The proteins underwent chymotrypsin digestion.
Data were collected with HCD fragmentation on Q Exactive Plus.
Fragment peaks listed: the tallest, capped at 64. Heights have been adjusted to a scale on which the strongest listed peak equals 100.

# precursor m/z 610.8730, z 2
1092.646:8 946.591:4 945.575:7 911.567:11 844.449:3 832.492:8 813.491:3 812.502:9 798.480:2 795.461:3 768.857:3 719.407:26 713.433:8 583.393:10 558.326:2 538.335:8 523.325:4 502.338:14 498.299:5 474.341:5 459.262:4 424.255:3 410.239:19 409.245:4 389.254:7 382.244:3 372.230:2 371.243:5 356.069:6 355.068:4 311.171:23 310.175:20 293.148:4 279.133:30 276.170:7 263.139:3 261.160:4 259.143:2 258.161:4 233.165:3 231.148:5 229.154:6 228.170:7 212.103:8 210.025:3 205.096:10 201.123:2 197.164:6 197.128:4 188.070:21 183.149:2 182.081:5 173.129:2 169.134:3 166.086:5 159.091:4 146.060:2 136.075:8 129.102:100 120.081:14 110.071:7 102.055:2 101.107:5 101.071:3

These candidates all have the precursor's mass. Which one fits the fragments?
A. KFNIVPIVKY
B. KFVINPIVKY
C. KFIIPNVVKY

KFIIPNVVKY (C). Match counts for b and y ions: 8 for A, 8 for B and 13 for C.

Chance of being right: 99%
Peaks accounted for: 719.407 y6, 311.171 int(PNV), 310.175 y2, 410.239 int(PNVV), 120.081 Imm-F, 502.338 b4, 911.567 b8, 812.502 b7, 1092.646 y9, 136.075 Imm-Y, 538.335 int(PNVVK), 713.433 b6, 832.492 y7, 389.254 b3, 945.575 y8, 276.170 b2, 182.081 y1, 474.341 a4, 371.243 b3-H2O, 101.107 a1, 293.148 y2-NH3, 409.245 y3, 258.161 b2-H2O, 424.255 int(IPNV), 372.230 b3-NH3, 259.143 b2-NH3